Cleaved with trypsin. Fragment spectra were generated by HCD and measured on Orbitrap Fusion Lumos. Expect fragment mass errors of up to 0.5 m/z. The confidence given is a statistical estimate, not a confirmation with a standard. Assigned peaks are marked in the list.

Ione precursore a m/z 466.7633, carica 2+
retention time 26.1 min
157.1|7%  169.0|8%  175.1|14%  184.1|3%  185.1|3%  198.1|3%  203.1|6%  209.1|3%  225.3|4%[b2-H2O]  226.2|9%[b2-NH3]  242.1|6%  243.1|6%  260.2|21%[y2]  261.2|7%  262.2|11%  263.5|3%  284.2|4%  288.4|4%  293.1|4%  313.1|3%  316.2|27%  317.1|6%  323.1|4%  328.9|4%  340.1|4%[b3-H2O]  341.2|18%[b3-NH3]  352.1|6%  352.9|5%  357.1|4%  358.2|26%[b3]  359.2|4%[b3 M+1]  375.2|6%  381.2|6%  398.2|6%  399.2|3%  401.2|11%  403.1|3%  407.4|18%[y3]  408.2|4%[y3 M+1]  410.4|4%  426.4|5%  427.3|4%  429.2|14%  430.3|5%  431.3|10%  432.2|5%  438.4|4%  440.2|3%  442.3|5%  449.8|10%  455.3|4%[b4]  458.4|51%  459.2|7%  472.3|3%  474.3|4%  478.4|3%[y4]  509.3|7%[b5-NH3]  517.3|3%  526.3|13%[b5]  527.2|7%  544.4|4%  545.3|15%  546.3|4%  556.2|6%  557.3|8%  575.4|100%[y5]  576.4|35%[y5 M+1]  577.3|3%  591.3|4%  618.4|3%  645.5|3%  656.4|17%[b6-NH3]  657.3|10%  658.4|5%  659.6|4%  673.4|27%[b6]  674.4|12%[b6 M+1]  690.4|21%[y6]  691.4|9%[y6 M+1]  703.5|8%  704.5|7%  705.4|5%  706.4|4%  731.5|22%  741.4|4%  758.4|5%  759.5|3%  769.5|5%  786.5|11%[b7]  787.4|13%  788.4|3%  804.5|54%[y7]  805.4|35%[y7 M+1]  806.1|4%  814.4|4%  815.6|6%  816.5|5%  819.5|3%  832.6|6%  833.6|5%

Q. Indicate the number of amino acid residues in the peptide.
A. Residues: 8.

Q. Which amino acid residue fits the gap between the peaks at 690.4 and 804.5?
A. The spacing of 114.1 matches asparagine (N), whose residue mass is 114.0.

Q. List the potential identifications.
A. KNDPAFLK
Probability: 99%
Not ruled out: none in contention

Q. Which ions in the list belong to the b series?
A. b3, b4, b5, b6 and b7.

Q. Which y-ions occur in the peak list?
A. y2, y3, y4, y5, y6 and y7.